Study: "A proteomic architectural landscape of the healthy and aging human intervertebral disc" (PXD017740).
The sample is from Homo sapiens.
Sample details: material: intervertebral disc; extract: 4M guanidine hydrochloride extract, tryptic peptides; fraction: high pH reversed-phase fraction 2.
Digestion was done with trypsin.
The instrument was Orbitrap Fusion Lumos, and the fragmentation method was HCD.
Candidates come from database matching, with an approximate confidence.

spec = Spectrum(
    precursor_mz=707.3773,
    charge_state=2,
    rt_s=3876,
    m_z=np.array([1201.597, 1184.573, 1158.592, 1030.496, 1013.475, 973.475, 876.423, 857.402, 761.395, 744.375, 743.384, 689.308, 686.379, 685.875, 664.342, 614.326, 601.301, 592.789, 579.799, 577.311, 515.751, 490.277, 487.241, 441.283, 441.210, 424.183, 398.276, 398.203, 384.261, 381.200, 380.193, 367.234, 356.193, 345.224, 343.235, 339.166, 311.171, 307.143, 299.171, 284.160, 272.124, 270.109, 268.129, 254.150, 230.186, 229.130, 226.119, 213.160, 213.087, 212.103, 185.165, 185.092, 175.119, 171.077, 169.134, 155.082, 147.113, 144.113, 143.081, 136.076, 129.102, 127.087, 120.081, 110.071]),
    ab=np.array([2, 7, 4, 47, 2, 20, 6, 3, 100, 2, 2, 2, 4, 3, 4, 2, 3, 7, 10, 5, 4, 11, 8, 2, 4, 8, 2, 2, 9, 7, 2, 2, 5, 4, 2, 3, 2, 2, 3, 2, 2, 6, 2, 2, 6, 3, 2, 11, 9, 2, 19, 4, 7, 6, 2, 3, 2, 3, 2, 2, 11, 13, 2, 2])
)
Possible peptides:
  LVK[Carbamyl]GPDPSSPAFR (highly likely, 90%)
Modified residues: carbamylation on K3
Chemical formula: C63H100N18O19
Theoretical neutral mass: 1412.7412 Da
Precursor error: -0.8 ppm
Intensity explained: 76%
Cleavages seen: 9 of 12
Organism: Homo sapiens
Residues whose order the peaks leave open: L1-V2, P10-F12
Explained peaks: 761.395: y7, 1030.496: y10, 973.475: y9, 185.165: a2, 127.087: int GP-28, 213.160: b2, 490.277: y4, 213.087: int PD, 384.261: b3, 487.241: y9^2, 381.200: y7^2, 592.789: y11-17^2, 175.119: y1, 1184.573: y11-17, 270.109: int GPD, 876.423: y8, 577.311: y5, 515.751: y10^2, 664.342: y6, 185.092: int PS, 441.210: int K[Carbamyl]GPD, 155.082: int GP, 229.130: int K[Carbamyl]G, 601.301: y11^2, 744.375: y7-17, 1201.597: y11, 743.384: y7-18, 367.234: b3-17, 120.081: immonium F, 1013.475: y10-17, 441.283: b4, 272.124: int PSS